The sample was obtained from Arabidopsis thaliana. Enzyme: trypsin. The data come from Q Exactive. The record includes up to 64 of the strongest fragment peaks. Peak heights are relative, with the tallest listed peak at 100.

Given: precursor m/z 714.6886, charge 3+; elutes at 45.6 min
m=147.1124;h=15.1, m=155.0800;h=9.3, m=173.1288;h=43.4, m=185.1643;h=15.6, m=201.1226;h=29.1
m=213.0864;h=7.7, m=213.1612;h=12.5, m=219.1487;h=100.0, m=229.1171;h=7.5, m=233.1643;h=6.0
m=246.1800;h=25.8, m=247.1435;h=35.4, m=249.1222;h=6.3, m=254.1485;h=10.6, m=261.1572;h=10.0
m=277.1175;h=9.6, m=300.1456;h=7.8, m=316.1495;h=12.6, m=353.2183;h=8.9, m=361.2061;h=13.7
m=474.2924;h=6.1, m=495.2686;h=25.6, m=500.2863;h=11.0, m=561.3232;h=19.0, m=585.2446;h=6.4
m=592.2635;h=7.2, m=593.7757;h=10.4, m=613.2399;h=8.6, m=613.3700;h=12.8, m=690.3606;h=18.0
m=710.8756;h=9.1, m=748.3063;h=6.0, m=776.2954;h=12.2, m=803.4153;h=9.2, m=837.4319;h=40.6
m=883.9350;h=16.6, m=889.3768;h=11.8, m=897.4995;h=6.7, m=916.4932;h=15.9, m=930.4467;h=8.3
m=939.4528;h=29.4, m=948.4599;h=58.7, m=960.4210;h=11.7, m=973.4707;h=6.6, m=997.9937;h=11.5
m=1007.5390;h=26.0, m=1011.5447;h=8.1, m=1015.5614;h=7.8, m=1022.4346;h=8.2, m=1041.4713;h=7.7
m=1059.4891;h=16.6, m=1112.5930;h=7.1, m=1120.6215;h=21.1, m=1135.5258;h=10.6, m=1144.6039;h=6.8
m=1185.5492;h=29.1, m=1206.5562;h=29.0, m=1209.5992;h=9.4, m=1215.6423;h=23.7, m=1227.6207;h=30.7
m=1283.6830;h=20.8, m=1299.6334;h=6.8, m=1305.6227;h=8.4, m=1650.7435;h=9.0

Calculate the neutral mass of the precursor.
(m/z − 1.00728) × 3 = 2141.044 Da.

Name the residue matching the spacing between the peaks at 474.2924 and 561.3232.
The step is 87.0308; serine (S) has residue mass 87.0320 and matches it.

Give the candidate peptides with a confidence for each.
1) FVETMNHYLAVFESIDVK - near certain, 99%

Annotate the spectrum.
y1 147.1124, int(SI-CO) 173.1288, int(SI) 201.1226, a2 219.1487, int(VE) 229.1171, y2 246.1800, b2 247.1435, int(FE-CO) 249.1222, int(FE) 277.1175, int(SID) 316.1495, y3 361.2061, y4 474.2924, y9-H2O(2+) 495.2686, y5 561.3232, y6 690.3606, y12(2+) 710.8756, y7 837.4319, y15(2+) 883.9350, y16-H2O(2+) 939.4528, y16(2+) 948.4599, y17(2+) 997.9937, y9 1007.5390, b8 1022.4346, y10 1120.6215, b9 1135.5258, b10 1206.5562, y11 1283.6830, b11 1305.6227, b14-H2O 1650.7435

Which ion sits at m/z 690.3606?
The signal at m/z 690.3606 corresponds to y6, namely the last 6 residues (ESIDVK), charge 1+.

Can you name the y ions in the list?
y1, y2, y3, y4, y5, y6, y7, y9, y10, y11, y12, y15, y16 and y17.

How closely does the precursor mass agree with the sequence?
That is an error of -3.0 ppm, since the calculated m/z is 714.6907.

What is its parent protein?
Scarecrow-like protein 5 (SCL5, Q8H125), residues 481 to 498 (other genes whose proteins hold it: 2).